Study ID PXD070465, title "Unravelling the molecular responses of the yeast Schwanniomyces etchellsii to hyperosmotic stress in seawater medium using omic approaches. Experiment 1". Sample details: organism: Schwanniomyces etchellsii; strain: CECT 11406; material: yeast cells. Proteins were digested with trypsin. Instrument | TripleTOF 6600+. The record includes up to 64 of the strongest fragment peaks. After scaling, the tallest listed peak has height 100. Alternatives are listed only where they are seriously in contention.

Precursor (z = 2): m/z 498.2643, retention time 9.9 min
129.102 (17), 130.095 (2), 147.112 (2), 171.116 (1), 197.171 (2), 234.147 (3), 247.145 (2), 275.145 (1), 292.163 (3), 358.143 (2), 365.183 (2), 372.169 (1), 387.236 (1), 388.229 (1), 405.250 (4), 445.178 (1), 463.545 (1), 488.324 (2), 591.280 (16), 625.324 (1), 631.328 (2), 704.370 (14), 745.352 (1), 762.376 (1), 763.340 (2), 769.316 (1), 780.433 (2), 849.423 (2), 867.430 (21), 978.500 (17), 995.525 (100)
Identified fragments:
147.112 y1 +K
234.147 y2 +S
365.183 y3 +M
591.280 y5 +PE
704.370 y6 +L
867.430 y7 +Y
292.163 b2 +KY
405.250 b3 +L
762.376 b6 +PEM
849.423 b7 +S
129.102 y1-H2O
387.236 b3-H2O
388.229 b3-NH3
745.352 b6-NH3
995.525 parent
358.143 int PEM
445.178 int PEMS
Peptide matches:
1. KYLPEMSK [high, 99%]
Molecular formula: C45H74N10O13S
Calculated mass: 994.5158 Da
Cleavages seen: 6 of 7
Observed mass: 994.514 Da
Residues the ladder does not order: P4-E5